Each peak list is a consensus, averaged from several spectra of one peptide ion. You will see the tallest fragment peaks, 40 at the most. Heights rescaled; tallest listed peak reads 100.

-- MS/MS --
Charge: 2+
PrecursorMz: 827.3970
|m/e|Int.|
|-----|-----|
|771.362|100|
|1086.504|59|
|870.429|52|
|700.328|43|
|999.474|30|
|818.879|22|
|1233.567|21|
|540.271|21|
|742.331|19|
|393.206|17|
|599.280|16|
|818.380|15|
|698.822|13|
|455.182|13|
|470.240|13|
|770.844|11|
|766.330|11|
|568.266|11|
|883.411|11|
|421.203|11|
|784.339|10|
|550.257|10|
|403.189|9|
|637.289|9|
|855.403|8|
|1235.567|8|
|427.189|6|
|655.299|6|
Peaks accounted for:
| m/z | ion |
|---|---|
| 470.240 | y4 |
| 599.280 | y5 |
| 700.328 | y6 |
| 771.362 | y7 |
| 870.429 | y8 |
| 999.474 | y9 |
| 1086.504 | y10 |
| 1233.567 | y11 |
| 698.822 | y12++ |
| 742.331 | y13++ |
| 770.844 | y14++ |
| 421.203 | b4 |
| 568.266 | b5 |
| 655.299 | b6 |
| 784.339 | b7 |
| 883.411 | b8 |
| 403.189 | b4-H2O |
| 550.257 | b5-H2O |
| 637.289 | b6-H2O |
| 766.330 | b7-H2O |
| 393.206 | a4 |
| 540.271 | a5 |
| 855.403 | a8 |
| 818.380 | parent-H2O++ |
| 818.879 | parent-NH3++ |
| 455.182 | int(GSYF) |
Best candidate: LGSYFSEVATESAHR
Confidence: 99%
Lower-ranked matches: n/a
Matched intensity: 98%
Bond coverage: 11 of 14
Order not shown by the fragments: S12-R15

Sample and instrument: organism=Zea mays. Method used for fragmentation: CID.